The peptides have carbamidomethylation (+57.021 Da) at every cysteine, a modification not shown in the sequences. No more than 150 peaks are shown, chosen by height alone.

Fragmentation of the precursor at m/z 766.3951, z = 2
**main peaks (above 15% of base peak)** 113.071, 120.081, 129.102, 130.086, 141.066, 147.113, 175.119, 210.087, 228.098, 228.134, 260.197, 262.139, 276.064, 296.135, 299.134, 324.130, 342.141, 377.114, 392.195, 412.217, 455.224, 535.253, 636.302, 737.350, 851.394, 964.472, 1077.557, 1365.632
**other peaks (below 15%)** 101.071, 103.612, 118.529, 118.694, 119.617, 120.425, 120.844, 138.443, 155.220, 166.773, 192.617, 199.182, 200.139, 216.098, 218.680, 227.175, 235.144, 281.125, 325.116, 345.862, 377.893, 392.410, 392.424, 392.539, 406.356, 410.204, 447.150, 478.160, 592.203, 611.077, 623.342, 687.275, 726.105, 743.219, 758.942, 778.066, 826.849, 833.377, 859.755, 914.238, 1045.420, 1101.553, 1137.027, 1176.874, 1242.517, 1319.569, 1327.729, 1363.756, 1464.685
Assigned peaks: 147.113 [y_1] | 260.197 [y_2] | 535.253 [y_4] | 636.302 [y_5] | 737.350 [y_6] | 851.394 [y_7] | 964.472 [y_8] | 1077.557 [y_9] | 141.066 [b_1] | 228.098 [b_2] | 342.141 [b_3] | 455.224 [b_4] | 129.102 [y_1-H2O] | 130.086 [y_1-NH3] | 833.377 [y_7-H2O] | 210.087 [b_2-H2O] | 324.130 [b_3-H2O] | 325.116 [b_3-NH3] | 113.071 [a_1] | 199.182 [int LL-CO] | 200.139 [int NL-CO] | 216.098 [int NT] | 227.175 [int LL] | 228.134 [int NL] | 276.064 [int CD] | 377.114 [int TCD] | 478.160 [int TTCD]
Proposed peptides:
1. [+43.0058]-PSNLLLNTTCDLK - moderate
2. [+43.0058]-PSNLLINTTCDLK - very weak

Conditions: The biological source of the sample is Homo sapiens. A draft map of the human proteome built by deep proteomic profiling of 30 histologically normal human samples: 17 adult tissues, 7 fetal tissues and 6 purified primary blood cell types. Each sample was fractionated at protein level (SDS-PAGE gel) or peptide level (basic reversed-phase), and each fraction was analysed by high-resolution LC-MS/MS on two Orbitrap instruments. Recorded for this sample: clinical group: histologically normal; time: adult; material: monocytes; extract: basic reversed-phase peptide fractionation; method: basic reversed-phase fractionation, LTQ Orbitrap Velos; fraction: 23. Peptides were generated by digestion with trypsin. Precursors were fragmented using HCD.